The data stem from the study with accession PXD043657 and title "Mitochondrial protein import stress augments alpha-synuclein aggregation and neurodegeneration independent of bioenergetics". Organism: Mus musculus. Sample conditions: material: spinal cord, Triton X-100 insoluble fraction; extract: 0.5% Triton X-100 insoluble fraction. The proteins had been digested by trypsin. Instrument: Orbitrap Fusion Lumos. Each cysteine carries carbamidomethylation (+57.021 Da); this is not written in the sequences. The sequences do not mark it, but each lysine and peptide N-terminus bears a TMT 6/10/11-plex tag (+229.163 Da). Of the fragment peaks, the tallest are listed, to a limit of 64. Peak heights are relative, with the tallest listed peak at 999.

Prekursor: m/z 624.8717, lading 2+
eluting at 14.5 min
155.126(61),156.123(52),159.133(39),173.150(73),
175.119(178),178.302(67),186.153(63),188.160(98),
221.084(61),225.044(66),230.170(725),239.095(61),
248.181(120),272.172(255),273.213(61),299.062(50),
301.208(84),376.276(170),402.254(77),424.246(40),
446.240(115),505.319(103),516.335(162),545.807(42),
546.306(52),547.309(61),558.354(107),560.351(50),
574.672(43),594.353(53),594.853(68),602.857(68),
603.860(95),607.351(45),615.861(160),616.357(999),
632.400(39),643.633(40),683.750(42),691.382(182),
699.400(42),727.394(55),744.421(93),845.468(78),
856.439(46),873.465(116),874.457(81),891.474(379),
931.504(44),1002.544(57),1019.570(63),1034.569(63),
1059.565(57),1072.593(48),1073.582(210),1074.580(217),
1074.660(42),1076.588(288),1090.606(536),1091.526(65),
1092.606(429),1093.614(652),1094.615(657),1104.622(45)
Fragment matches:
230.170  tag ion
273.213  a1
301.208  b1
376.276  y1
402.254  b2
424.246  y5^2
505.319  y2
558.354  b3
615.861  prec-18^2
616.357  prec-17^2
691.382  y4
727.394  b5-17
744.421  b5
845.468  a6
856.439  b6-17
873.465  b6
931.504  y6-17
ID: ATRGEEK, probability 0.90
Modifications: only the fixed ones
Formula: C47[13C]8H95N13[15N]2O17
Monoisotopic mass: 1247.7239 Da
Mass error: +3.9 ppm
Share of listed intensity explained: 34%
Cleavages seen: 5 of 6
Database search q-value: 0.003
Observed mass: 1247.729 Da
Order not shown by the fragments: G4-E5